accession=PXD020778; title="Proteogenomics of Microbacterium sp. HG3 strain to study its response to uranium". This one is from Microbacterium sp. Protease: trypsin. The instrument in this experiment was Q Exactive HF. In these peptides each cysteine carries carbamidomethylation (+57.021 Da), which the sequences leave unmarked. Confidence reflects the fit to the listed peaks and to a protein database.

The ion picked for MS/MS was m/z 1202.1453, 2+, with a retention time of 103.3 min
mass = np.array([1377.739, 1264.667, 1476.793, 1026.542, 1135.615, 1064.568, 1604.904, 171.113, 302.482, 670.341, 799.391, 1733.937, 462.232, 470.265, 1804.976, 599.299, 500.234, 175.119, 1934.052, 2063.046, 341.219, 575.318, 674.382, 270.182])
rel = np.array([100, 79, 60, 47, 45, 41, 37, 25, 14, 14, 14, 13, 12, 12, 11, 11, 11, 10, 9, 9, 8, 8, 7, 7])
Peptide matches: {"AVVAEEAEKVIEAGGLYVLGTER": "99%"}
Modified residues: none
Molecular formula: C106H175N27O36
Error: +2.8 ppm
Share of listed intensity explained: 96%
Precursor neutral mass: 2402.276 Da
Order taken from the database: A1-V2, G14-Y17, G20-E22
Annotated peaks: 171.113 -> b2; 175.119 -> y1; 270.182 -> b3; 341.219 -> b4; 462.232 -> y4; 470.265 -> b5; 575.318 -> y5; 599.299 -> b6; 670.341 -> b7; 674.382 -> y6; 799.391 -> b8; 1026.542 -> b10; 1064.568 -> y10; 1135.615 -> y11; 1264.667 -> y12; 1377.739 -> y13; 1476.793 -> y14; 1604.904 -> y15; 1733.937 -> y16; 1804.976 -> y17; 1934.052 -> y18; 2063.046 -> y19